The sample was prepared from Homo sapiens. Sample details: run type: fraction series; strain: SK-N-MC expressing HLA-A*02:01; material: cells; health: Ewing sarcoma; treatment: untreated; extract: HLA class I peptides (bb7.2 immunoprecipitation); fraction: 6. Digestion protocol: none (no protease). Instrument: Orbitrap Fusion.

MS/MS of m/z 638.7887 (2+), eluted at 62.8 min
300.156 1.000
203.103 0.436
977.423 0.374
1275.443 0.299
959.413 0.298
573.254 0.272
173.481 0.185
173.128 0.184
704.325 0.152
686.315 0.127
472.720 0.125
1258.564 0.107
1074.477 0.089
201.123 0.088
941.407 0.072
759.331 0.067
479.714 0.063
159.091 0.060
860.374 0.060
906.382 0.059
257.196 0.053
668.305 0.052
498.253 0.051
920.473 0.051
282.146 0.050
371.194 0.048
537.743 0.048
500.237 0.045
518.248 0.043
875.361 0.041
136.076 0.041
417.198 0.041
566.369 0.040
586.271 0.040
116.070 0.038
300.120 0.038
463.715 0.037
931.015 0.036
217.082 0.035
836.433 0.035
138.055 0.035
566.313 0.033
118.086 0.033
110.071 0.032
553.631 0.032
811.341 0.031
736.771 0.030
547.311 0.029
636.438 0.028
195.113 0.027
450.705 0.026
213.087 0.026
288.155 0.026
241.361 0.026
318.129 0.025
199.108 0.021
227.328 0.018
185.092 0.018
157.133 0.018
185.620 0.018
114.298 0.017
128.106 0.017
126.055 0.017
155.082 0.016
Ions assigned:
159.091	immonium W
173.128	a(2)
185.092	y(2)-H2O
195.113	int(PP)
201.123	b(2)
203.103	y(2)
217.082	int(SE)
282.146	y(3)-H2O
288.155	b(3)
300.120	int(SET-H2O)
300.156	y(3)
318.129	int(SET)
371.194	y(4)
417.198	b(4)
500.237	b(5)-H2O
518.248	b(5)
573.254	y(6)
686.315	b(6)-H2O
704.325	b(6)
759.331	y(7)
860.374	y(8)
906.382	b(8)
959.413	b(9)-H2O
977.423	b(9)
1074.477	b(10)
Shortlist:
- SLSETWSDAPPS | 99%
Modified residues: none | Chemical formula: C55H81N13O22 | Theoretical neutral mass: 1275.5619 Da | Mass error: +0.7 ppm | Intensity explained: 66% | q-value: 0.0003 | Organism: Homo sapiens | Measured neutral mass: 1275.563 Da